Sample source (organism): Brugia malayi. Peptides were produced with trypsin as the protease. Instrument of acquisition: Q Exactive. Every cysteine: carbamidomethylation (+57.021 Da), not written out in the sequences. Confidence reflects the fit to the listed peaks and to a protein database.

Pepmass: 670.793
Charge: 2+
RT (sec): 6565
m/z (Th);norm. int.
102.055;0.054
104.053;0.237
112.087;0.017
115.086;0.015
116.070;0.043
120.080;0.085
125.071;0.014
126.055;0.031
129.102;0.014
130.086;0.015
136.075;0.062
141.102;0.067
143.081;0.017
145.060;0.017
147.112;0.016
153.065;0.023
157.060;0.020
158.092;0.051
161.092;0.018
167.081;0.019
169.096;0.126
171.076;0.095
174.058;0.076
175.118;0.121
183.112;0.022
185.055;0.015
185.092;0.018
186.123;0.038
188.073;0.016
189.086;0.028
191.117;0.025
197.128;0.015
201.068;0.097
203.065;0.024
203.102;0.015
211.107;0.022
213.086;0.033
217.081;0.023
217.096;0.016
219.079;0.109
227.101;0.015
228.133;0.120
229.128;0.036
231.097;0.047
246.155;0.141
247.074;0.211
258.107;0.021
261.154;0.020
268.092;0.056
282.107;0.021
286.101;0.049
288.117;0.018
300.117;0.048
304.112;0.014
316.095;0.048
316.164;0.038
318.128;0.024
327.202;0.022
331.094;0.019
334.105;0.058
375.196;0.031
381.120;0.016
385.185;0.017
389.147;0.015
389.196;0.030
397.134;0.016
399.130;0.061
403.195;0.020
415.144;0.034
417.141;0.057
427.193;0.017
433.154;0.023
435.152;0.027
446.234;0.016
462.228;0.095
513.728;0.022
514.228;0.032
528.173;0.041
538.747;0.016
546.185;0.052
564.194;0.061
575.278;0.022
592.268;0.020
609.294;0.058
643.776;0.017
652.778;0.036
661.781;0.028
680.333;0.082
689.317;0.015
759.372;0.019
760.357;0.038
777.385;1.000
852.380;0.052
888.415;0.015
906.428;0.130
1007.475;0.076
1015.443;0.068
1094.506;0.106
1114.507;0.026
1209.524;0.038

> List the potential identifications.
{"MDSTEPAFSEAR": "99%"}

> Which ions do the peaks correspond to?
y7 777.385, imm(M) 104.053, b2 247.074, y2 246.155, y8 906.428, int. PA 169.096, y1 175.118, a2 219.079, y10 1094.506, y4 462.228, int. ST-18 171.076, imm(F) 120.080, y6 680.333, y9 1007.475, int. PA-28 141.102, b5 564.194, b3 334.105, y5 609.294, b4-18 417.141, imm(E) 102.055, b5-18 546.185, y1-17 158.092, int. DST-18 286.101, int. STE-18 300.117, b3-18 316.095, int. TE 231.097, y7-17 760.357, int. PAF 316.164, y11 1209.524, y2-17 229.128, int. TE-18 213.086, y3 375.196, y7^2 389.196, int. ST 189.086, p-18^2 661.781, b4 435.152, int. DS 203.065, int. STE 318.128, int. SE 217.081, int. DSTE 433.154, int. PAFS 403.195, y5-17 592.268, y7-18 759.372, int. ST-28 161.092, int. SEA 288.117, imm(R-17) 112.087, y10-18^2 538.747, int. DS-18 185.055, int. EP 227.101, y8-18 888.415, int. TE-28 203.102, int. DST 304.112

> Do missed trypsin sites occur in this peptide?
Count: 0.

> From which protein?
Elongation factor 1-alpha (Bm5195, A0A1I9G191), residues 155 to 166.

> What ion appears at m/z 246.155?
At m/z 246.155 the ion is y2, which denotes the last 2 residues (AR), charge 1+.

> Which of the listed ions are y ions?
y1, y2, y3, y4, y5, y6, y7, y8, y9, y10 and y11.